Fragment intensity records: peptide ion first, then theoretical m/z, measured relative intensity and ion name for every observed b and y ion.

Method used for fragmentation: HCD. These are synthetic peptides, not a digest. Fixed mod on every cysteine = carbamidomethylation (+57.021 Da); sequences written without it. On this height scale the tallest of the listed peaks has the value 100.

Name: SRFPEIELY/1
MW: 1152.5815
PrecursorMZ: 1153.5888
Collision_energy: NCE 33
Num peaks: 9
244.140 49 b2
295.165 7 y2
391.209 55 b3
617.304 73 b5
730.388 24 b6
763.387 35 y6
859.431 100 b7
910.456 23 y7
972.515 47 b8

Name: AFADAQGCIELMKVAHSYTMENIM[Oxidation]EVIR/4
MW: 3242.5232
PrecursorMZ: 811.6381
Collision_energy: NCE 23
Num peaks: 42
175.119 12 y1
219.113 100 b2
288.203 6 y2
290.150 25 b3
332.178 3 y5++
387.271 5 y3
388.720 6 y6++
405.177 18 b4
445.742 4 y7++
476.214 9 b5
516.314 10 y4
604.273 6 b6
663.349 27 y5
751.355 2 y12++
776.433 6 y6
803.392 8 b15++
819.884 5 y13++
823.373 2 b22+++
855.403 2 y14++
861.753 2 y21+++
880.760 31 y22+++
890.476 11 y7
915.437 3 b17++
923.446 17 y23+++
947.125 20 y24+++
968.985 4 y16++
985.467 43 y25+++
986.116 67 b26+++
1009.147 87 y26+++
1019.519 10 y8
1034.505 5 y17++
1091.047 4 y18++
1113.013 3 b20++
1150.559 7 y9
1155.568 7 y19++
1177.534 6 b21++
1212.110 3 y20++
1234.556 7 b22++
1251.607 6 y10
1292.125 3 y21++
1320.636 6 y22++
1501.703 4 y12

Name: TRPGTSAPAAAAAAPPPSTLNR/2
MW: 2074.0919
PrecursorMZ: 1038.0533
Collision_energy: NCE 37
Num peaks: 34
175.119 43 y1
258.156 31 b2
289.162 8 y2
402.246 11 y3
491.259 44 b11++
503.294 7 y4
526.778 26 b12++
562.296 15 b13++
600.310 11 b6
671.347 14 b7
687.378 7 y6
784.431 22 y7
839.437 8 b9
881.484 100 y8
909.479 5 y20++
910.474 6 b10
952.521 23 y9
981.511 12 b11
987.529 7 y21++
1023.558 25 y10
1052.548 8 b12
1094.595 23 y11
1123.585 19 b13
1165.632 20 y12
1194.623 100 b14
1236.670 12 y13
1291.675 8 b15
1307.707 7 y14
1404.759 84 y15
1475.797 19 y16
1562.828 16 y17
1720.898 7 y19
1817.950 47 y20
1900.988 11 b21

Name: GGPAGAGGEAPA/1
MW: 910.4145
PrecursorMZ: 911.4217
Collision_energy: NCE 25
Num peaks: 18
187.108 11 y2
212.103 1 b3
258.145 2 y3
283.140 2 b4
340.162 3 b5
411.199 16 b6
444.209 1 y5
468.220 7 b7
501.230 5 y6
525.242 7 b8
572.267 3 y7
629.289 6 y8
654.284 28 b9
700.326 1 y9
725.321 100 b10
797.379 10 y10
822.374 4 b11
854.400 1 y11

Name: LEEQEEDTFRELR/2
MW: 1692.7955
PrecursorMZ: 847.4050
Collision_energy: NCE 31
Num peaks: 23
175.119 100 y1
243.134 40 b2
288.203 52 y2
372.177 16 b3
411.235 85 y6++
417.246 18 y3
468.749 39 y7++
500.235 13 b4
533.270 30 y8++
597.791 6 y9++
629.278 13 b5
661.820 51 y10++
720.415 5 y5
726.342 100 y11++
758.320 4 b6
790.863 16 y12++
821.463 95 y6
873.347 26 b7
936.490 6 y7
1065.532 5 y8
1277.564 5 b10
1406.607 24 b11
1519.691 28 b12

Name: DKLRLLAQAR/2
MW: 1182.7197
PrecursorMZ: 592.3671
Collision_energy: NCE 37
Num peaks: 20
175.119 29 y1
244.129 7 b2
246.156 3 y2
357.213 3 b3
370.245 1 b6++
374.215 3 y3
405.763 2 b7++
414.264 6 y7++
445.252 10 y4
469.793 2 b8++
470.806 6 y8++
513.314 6 b4
534.854 100 y9++
558.336 13 y5
626.398 2 b5
671.420 21 y6
739.482 4 b6
810.520 17 b7
938.578 6 b8
1009.615 4 b9